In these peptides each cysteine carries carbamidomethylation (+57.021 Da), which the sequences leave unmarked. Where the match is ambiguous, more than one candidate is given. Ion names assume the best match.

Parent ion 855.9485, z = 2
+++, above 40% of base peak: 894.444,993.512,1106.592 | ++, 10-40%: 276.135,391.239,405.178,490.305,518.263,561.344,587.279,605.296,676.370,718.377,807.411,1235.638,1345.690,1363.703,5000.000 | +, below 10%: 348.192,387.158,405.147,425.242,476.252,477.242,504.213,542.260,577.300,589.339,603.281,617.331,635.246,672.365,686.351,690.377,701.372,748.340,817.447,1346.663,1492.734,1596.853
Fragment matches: 276.135: internal FQ, 348.192: b3, 391.239: y3, 405.147: internal SMDA, 405.178: internal FQE, 476.252: b4, 490.305: y4, 518.263: internal IFQE, 561.344: y5, 577.300: a5, 587.279: b5-18, 605.296: b5, 676.370: y6, 718.377: b6, 807.411: y7, 817.447: b7, 894.444: y8, 993.512: y9, 1106.592: y10, 1235.638: y11, 1345.690: y12-18, 1346.663: y12-17, 1363.703: y12
Interpretation: SIFQELVSMDAVMLK
How sure: almost certain, 99%
Modified residues: none; Chemical formula: C76H127N17O23S2; Mass error: +5.4 ppm; Intensity explained: 83%; Bond coverage: 10 of 14

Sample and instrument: Sample: Adineta vaga. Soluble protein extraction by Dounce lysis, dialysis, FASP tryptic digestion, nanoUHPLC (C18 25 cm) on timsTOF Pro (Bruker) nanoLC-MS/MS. Sample conditions: material: whole animal soluble protein extract. The digestion used trypsin. The mass spectrometer was timsTOF Pro.